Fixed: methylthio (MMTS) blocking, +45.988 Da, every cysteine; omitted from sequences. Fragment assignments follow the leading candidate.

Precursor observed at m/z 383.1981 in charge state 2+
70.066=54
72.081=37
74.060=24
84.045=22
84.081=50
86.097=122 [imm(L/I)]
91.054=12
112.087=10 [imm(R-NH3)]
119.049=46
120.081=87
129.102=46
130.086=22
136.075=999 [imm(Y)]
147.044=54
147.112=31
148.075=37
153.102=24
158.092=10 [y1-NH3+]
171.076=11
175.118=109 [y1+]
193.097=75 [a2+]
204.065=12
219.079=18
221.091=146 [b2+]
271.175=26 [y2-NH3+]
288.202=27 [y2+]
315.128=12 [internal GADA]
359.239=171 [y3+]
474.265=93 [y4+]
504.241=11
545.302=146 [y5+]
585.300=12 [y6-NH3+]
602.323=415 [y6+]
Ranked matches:
1) YGADALR (very high)
Calculated mass: 764.3817 Da | Precursor mass error: -0.1 ppm | Explained intensity: 80% | From protein: Isoleucine--tRNA ligase, cytoplasmic (ILS1, P09436) | Species: Saccharomyces cerevisiae | Order not shown by the fragments: none

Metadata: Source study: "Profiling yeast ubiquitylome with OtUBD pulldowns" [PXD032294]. Source organism: Saccharomyces cerevisiae. Sample details: material: whole cell lysate, affinity pulldown eluate; medium: YPD; time: mid-exponential phase. Digest: trypsin. Instrument for these spectra: Q Exactive.